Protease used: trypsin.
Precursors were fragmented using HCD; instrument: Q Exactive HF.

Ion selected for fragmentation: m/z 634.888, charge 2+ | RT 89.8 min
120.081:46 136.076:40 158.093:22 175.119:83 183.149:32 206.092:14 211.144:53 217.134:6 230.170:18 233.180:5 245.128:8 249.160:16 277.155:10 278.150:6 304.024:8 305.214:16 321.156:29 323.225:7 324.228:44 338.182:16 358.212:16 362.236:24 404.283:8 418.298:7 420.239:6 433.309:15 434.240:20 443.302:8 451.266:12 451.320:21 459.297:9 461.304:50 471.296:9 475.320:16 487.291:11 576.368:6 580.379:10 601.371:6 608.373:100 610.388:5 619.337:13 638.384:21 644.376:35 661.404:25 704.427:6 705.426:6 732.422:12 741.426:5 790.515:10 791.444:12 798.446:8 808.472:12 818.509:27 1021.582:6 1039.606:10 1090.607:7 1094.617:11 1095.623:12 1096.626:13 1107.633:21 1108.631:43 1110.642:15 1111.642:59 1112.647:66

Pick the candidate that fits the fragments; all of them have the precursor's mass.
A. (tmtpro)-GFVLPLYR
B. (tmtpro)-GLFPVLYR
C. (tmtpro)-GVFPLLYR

Option C, (tmtpro)-GVFPLLYR.

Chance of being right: 99%
Fragment matches: 120.081: Imm-F; 136.076: Imm-Y; 158.093: y1-NH3; 175.119: y1; 183.149: internal PL-CO; 211.144: internal PL; 217.134: internal FP-CO; 245.128: internal FP; 249.160: internal LY-CO; 277.155: internal LY; 305.214: tag ion; 321.156: y2-NH3; 324.228: internal PLL; 338.182: y2; 358.212: internal FPL; 362.236: b1; 433.309: a2; 434.240: y3-NH3; 451.266: y3; 461.304: b2; 471.296: internal FPLL; 487.291: internal PLLY; 580.379: a3; 608.373: b3; 644.376: y5-NH3; 661.404: y5; 705.426: b4; 790.515: a5; 791.444: y6-NH3; 808.472: y6; 818.509: b5